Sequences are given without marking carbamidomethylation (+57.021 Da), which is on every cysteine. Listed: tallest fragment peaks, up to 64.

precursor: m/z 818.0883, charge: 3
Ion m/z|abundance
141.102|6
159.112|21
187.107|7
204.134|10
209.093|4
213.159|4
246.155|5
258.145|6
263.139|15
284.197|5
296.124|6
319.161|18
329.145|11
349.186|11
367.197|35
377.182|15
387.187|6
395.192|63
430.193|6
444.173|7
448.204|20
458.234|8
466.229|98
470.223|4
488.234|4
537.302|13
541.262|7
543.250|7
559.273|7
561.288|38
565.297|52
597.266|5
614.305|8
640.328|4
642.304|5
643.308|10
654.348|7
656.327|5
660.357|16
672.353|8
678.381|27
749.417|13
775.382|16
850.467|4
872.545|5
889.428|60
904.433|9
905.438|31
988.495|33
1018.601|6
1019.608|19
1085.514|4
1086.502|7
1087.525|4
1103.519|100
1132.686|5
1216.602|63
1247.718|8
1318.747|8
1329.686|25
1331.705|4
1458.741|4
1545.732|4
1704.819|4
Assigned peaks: y_2 = 204.134, y_3 = 319.161, y_4 = 448.204, y_5 = 561.288, y_6 = 660.357, y_7 = 775.382, y_8 = 889.428, y_9 = 988.495, y_10 = 1103.519, y_11 = 1216.602, y_12 = 1329.686, y_13 = 1458.741, b_2 = 209.093, b_3 = 296.124, b_4 = 395.192, b_5 = 466.229, b_6 = 565.297, b_7 = 678.381, b_8 = 749.417, b_9 = 850.467, y_2-NH3 = 187.107, y_4-H2O = 430.193, y_10-H2O = 1085.514, y_10-NH3 = 1086.502, b_4-H2O = 377.182, a_4 = 367.197, a_6 = 537.302, internal VI = 213.159, internal SVA = 258.145, internal AVI = 284.197, internal DVN = 329.145, internal GSEL = 387.187, internal DVND = 444.173
Peptide call: [Gln->pyro-Glu]-QPSVAVIATGSELLDVNDVLEDGK (confident)
Monoisotopic mass: 2451.2381 Da | Backbone bonds with an ion: 20 of 23 | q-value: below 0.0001 | Organism: Staphylococcus aureus

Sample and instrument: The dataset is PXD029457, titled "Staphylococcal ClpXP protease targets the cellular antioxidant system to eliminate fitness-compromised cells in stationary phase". Organism of origin: Staphylococcus aureus. Protease used: trypsin. Mass spectrometer: Orbitrap Fusion Lumos.